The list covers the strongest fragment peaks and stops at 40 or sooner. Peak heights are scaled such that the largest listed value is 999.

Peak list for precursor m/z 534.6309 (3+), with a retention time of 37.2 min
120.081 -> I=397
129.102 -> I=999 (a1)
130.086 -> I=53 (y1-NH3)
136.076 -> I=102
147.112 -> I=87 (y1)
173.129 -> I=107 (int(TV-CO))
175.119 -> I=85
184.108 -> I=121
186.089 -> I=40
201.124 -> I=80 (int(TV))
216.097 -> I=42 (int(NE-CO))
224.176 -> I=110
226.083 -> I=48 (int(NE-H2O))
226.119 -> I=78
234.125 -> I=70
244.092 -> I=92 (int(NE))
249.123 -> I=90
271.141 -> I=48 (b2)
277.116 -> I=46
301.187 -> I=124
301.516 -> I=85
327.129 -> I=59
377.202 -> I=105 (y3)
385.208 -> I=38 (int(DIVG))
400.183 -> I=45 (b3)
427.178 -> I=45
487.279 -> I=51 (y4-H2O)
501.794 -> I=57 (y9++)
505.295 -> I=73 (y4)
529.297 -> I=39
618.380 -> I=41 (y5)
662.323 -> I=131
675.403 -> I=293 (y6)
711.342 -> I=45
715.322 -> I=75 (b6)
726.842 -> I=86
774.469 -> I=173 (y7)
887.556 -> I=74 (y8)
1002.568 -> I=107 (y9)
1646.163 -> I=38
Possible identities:
  [+57.0215]-VNETVDIVGIKTEK - 0.70

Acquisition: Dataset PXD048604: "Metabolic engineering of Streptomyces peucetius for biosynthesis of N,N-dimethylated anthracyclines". The sample was sourced from Streptomyces peucetius subsp. caesius. enzyme=trypsin. The fragmentation method was HCD, and the measurements were made on Q Exactive HF.